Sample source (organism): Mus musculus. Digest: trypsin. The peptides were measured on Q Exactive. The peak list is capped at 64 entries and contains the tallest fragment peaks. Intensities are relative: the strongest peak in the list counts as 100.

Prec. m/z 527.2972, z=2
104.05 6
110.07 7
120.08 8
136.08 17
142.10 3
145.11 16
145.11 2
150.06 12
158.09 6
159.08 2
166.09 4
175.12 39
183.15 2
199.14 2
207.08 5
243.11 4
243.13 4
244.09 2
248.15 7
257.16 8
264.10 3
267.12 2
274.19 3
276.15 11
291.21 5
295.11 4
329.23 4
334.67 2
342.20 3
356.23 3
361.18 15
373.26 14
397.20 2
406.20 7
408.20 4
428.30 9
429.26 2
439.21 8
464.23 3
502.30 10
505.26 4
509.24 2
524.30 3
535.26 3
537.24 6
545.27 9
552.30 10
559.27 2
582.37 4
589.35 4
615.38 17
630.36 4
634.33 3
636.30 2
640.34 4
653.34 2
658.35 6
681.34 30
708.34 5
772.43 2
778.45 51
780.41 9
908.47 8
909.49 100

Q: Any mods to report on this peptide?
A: Yes, specifically an iTRAQ 4-plex tag on the N-terminus.

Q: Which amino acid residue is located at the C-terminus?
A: R = arginine.

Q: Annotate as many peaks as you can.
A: 104.05 = imm(M) | 136.08 = imm(Y) | 145.11 = tag ion | 158.09 = y(1)-NH3 | 175.12 = y(1) | 199.14 = int VV | 243.13 = int LE | 248.15 = a(1) | 257.16 = y(2)-NH3 | 274.19 = y(2) | 276.15 = b(1) | 342.20 = int LEV | 356.23 = y(3)-NH3 | 373.26 = y(3) | 406.20 = int YLE | 439.21 = b(2) | 502.30 = y(4) | 505.26 = int YLEV | 524.30 = a(3) | 552.30 = b(3) | 615.38 = y(5) | 653.34 = a(4) | 681.34 = b(4) | 778.45 = y(6) | 780.41 = b(5)

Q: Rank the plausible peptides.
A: (+144.10)-MYLEVVR, near certain, 99%

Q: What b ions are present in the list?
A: b1, b2, b3, b4 and b5.

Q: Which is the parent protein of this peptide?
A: E3 UFM1-protein ligase 1 (Ufl1, Q8CCJ3), residues 512 to 518.

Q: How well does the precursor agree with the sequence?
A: By calculation the m/z is 527.2978, which means an error of -1.1 ppm.